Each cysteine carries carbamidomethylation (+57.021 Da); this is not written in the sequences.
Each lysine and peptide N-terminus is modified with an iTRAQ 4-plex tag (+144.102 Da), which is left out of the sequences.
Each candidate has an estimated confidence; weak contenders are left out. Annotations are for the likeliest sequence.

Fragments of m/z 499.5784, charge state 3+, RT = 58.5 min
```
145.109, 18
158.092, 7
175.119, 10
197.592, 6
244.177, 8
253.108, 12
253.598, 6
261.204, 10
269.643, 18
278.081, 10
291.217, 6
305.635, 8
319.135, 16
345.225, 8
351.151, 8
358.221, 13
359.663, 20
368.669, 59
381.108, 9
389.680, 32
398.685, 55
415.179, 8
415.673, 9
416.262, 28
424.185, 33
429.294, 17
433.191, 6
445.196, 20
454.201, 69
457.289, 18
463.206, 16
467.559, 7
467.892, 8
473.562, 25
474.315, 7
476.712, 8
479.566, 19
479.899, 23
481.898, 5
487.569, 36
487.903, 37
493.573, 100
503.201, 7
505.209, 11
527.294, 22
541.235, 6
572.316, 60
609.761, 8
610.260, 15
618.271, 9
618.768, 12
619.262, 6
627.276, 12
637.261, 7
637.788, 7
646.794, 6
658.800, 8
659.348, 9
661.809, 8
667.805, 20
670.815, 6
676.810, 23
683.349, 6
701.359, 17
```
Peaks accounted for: no ion series assigned
Sequence: none found
Observed mass: 1495.713 Da

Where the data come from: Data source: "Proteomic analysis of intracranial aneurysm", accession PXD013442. The sample was obtained from Homo sapiens. Recorded for this sample: material: brain vessel tissue; groups in itraq mix: control and three intracranial aneurysm subgroups (pooled). Proteins were subjected to digestion with trypsin. Peptides were fragmented with HCD and the spectra were recorded on LTQ Orbitrap.